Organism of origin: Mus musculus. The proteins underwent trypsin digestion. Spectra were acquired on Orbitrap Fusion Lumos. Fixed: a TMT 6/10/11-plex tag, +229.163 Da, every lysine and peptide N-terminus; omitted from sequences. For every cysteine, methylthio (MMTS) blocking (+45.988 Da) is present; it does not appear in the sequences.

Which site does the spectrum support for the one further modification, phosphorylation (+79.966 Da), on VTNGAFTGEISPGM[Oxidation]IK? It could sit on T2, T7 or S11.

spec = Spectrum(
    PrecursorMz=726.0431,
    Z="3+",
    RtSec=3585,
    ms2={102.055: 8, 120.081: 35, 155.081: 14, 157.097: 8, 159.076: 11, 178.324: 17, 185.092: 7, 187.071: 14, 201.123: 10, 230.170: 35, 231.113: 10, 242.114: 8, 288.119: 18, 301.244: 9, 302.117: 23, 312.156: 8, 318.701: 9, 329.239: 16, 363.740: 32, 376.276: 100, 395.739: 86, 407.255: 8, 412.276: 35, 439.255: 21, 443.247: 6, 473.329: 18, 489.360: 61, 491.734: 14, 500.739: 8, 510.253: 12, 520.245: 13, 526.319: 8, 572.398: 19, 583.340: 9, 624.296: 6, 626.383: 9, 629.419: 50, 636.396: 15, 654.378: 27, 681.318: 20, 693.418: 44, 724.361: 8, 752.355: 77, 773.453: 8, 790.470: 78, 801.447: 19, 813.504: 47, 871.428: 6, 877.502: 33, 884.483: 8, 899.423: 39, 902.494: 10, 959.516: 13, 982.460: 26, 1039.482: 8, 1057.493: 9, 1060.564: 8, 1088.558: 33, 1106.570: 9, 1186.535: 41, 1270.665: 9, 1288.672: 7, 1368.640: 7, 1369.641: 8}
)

T2 fits b4+ at 681.318, b5+ at 752.355 and b6+ at 899.423; the alternative, T7, fails to. Ion evidence (b5+ at 752.355, b6+ at 899.423 and b9+ at 1186.535) fits T2, not S11. T2 bears the modification, and the peptide is VT[Phospho]NGAFTGEISPGM[Oxidation]IK.

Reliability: 0.99
Explained peaks: immonium E = 102.06 | immonium F = 120.08 | PG internal = 155.08 | SP-CO internal = 157.10 | TG internal = 159.08 | SP internal = 185.09 | GE internal = 187.07 | IS internal = 201.12 | whole tag = 230.17 | SPG internal = 242.11 | TGE internal = 288.12 | a1+ = 301.24 | PGM[Oxidation] internal = 302.12 | y3++ = 318.70 | b1+ = 329.24 | y5-CH4SO++ = 363.74 | y1+ = 376.28 | y5++ = 395.74 | y6-CH4SO++ = 407.26 | b2-H3PO4+ = 412.28 | y6++ = 439.26 | y2+ = 489.36 | b2+ = 510.25 | b3-H3PO4+ = 526.32 | y3-CH4SO+ = 572.40 | b4-H3PO4+ = 583.34 | b3+ = 624.30 | y4-CH4SO+ = 629.42 | y3+ = 636.40 | b5-H3PO4+ = 654.38 | b4+ = 681.32 | y4+ = 693.42 | a5+ = 724.36 | b5+ = 752.36 | y5+ = 790.47 | b6-H3PO4+ = 801.45 | y6-CH4SO+ = 813.50 | a6+ = 871.43 | y6+ = 877.50 | b6+ = 899.42 | b7-H3PO4+ = 902.49 | b8-H3PO4+ = 959.52 | b7-H2O+ = 982.46 | b8-H2O+ = 1039.48 | b8+ = 1057.49 | b9-H3PO4+ = 1088.56 | b9+ = 1186.54 | b11-H3PO4+ = 1288.67 | b11-H2O+ = 1368.64 | b11-H2O+ isotope = 1369.64